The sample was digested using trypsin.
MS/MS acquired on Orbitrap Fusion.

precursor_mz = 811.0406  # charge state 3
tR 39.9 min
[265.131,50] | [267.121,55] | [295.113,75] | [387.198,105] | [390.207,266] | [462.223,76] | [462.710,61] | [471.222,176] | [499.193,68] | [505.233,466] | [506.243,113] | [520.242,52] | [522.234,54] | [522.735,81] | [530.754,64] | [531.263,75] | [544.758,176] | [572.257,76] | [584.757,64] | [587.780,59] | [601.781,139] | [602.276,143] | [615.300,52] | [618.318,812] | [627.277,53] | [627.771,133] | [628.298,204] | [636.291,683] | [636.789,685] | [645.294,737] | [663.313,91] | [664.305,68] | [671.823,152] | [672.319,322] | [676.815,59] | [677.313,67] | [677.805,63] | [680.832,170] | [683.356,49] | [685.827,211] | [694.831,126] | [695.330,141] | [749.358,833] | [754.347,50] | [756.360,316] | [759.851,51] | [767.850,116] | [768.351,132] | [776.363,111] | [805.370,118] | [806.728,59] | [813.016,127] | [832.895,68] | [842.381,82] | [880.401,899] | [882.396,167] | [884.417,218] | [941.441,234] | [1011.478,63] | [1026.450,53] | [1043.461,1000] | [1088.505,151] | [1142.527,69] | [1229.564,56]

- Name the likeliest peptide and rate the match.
  NIREDQQGFNSVYMMLDSGAR
Confidence: 0.99
Other contenders: none

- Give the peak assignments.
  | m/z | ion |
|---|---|
| 390.207 | y4 |
| 462.223 | b8-H2O(2+) |
| 462.710 | b8-NH3(2+) |
| 471.222 | b8(2+) |
| 505.233 | y5 |
| 522.234 | y9(2+) |
| 544.758 | b9(2+) |
| 601.781 | b10(2+) |
| 618.318 | y6 |
| 628.298 | b5 |
| 636.291 | b11-H2O(2+) |
| 636.789 | b11-NH3(2+) |
| 645.294 | b11(2+) |
| 685.827 | b12-H2O(2+) |
| 694.831 | b12(2+) |
| 695.330 | b12(2+) 13C |
| 749.358 | y7 |
| 756.360 | b6 |
| 767.850 | b13-NH3(2+) |
| 768.351 | b13-NH3(2+) 13C |
| 776.363 | b13(2+) |
| 805.370 | prec-NH3(3+) |
| 880.401 | y8 |
| 884.417 | b7 |
| 941.441 | b8 |
| 1043.461 | y9 |
| 1088.505 | b9 |
| 1142.527 | y10 |
| 1229.564 | y11 |

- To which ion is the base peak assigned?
  The peak at m/z 1043.461 is assigned to y9, which represents the last 9 residues (YMMLDSGAR), charge 1+.

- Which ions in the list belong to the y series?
  y4, y5, y6, y7, y8, y9, y10 and y11.

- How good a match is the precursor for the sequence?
  From the calculated m/z, 811.0425, an error of -2.3 ppm follows.

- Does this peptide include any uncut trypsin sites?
  Yes: after R3 (1 in all).